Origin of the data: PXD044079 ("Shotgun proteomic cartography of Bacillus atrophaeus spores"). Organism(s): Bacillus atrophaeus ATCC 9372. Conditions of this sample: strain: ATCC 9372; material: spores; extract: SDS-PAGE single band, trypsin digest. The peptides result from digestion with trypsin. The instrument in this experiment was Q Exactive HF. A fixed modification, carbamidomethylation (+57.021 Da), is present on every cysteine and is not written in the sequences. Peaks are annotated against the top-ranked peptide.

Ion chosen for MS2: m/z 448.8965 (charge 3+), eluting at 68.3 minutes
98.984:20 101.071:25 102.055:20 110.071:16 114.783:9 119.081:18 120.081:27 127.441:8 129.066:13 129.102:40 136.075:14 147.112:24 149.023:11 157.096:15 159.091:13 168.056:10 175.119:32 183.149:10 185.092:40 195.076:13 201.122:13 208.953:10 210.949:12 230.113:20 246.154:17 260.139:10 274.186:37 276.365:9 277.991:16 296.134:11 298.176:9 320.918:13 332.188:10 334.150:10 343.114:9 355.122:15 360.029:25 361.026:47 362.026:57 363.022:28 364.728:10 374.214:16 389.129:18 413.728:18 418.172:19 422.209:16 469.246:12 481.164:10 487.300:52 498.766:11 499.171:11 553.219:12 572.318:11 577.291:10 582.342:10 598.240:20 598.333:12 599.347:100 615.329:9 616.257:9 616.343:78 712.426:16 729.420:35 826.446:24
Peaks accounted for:
y(1) +R 175.119
y(2) +A 246.154
y(3) +Q 374.214
y(4) +L 487.300
y(5) +E 616.343
y(6) +I 729.420
b(2) +GA 129.066
b(3) +T 230.113
b(7) 616.257
y(5)-H2O 598.333
b(7)-H2O 598.240
a(2) 101.071
internal TGDD 389.129
Imm-E 102.055
First choice: GATGDDVIELQAR, 99%
Error: -0.3 ppm
Matched intensity: 28%
Backbone bonds with an ion: 8 of 12
Source protein: Spore cortex-lytic enzyme (BATR1942_09345, A0ABM5LYN7)
Neutral mass: 1343.668 Da